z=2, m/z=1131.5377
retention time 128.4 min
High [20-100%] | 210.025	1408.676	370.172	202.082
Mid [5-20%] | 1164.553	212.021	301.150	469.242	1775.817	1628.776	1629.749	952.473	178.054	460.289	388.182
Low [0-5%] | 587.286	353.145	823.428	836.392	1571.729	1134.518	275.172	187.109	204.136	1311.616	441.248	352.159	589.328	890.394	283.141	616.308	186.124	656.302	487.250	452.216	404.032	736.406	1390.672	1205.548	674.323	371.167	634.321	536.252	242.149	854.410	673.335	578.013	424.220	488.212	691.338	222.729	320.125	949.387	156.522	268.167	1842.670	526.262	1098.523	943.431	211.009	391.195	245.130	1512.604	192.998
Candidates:
* SNVSVFGYPFPDESFEGKAGK (confidence 99%)
Mods: none | Backbone bonds with an ion: 16 of 20 | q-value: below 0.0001 | Order not shown by the fragments: S1-N2, P11-D12, G17-K18, G20-K21
Marked peaks:
ion	m/z
y2-H2O	186.12
y2-NH3	187.11
b2	202.08
y2	204.14
int PF	245.13
y3	275.17
b3-H2O	283.14
b3	301.15
b4-H2O	370.17
b4	388.18
int SVFG	391.20
y5	460.29
b5-H2O	469.24
b5	487.25
y6	589.33
b6-H2O	616.31
b6	634.32
y12++	656.30
b7-H2O	673.34
b7-NH3	674.32
b7	691.34
y7	736.41
y8	823.43
b8-H2O	836.39
b8	854.41
y9	952.47
b10	1098.52
y11	1164.55
y12	1311.62
y13-H2O	1390.67
y13	1408.68
y14	1571.73
y15	1628.78
y16	1775.82

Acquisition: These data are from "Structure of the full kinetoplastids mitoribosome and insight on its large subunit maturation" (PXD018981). Species in the dataset: Leishmania tarentolae and Trypanosoma cruzi cruzi. Proteins were cut into peptides with trypsin. Spectra were recorded on Q Exactive using HCD fragmentation.